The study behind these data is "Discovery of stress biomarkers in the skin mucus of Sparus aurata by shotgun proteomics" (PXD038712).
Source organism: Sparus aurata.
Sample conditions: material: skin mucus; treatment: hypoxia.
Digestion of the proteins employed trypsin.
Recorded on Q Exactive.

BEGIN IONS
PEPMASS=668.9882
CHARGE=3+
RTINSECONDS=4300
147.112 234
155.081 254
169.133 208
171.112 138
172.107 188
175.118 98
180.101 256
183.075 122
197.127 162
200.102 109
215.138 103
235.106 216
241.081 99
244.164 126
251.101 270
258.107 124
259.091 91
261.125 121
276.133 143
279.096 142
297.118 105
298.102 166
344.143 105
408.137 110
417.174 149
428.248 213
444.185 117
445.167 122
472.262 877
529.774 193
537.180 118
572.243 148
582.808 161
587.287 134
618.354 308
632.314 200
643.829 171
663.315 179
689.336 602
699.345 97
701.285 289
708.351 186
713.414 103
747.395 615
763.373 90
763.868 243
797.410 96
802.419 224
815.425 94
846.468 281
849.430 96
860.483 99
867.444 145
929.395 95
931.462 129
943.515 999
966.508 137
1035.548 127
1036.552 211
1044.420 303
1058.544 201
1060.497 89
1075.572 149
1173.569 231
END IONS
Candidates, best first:
#1 QADFQELDDPVESRVEK, 99%
Error: -0.4 ppm | Bonds covered: 10 of 16 | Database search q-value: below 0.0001 | Protein match: Calpain-2 catalytic subunit (CAPN2, A0A671TFU1) | Taxon: Sparus aurata | Observed mass: 2003.943 Da
What each peak is: {"y1": 147.112, "int(PV-CO)": 169.133, "a2": 172.107, "b2-NH3": 183.075, "int(PV)": 197.127, "b2": 200.102, "int(QE)": 258.107, "int(FQ)": 276.133, "b3-H2O": 297.118, "b3-NH3": 298.102, "int(LDD)": 344.143, "b4-H2O": 444.185, "b4-NH3": 445.167, "y8^2": 472.262, "y9^2": 529.774, "b5-H2O": 572.243, "y10^2": 587.287, "y5": 618.354, "y11^2": 643.829, "prec-NH3^3": 663.315, "y12-H2O^2": 699.345, "b6-H2O": 701.285, "y12^2": 708.351, "y6": 747.395, "y13-H2O^2": 763.373, "y13-NH3^2": 763.868, "y7": 846.468, "b8-H2O": 929.395, "y8": 943.515, "b9-H2O": 1044.420, "y9": 1058.544, "y10": 1173.569}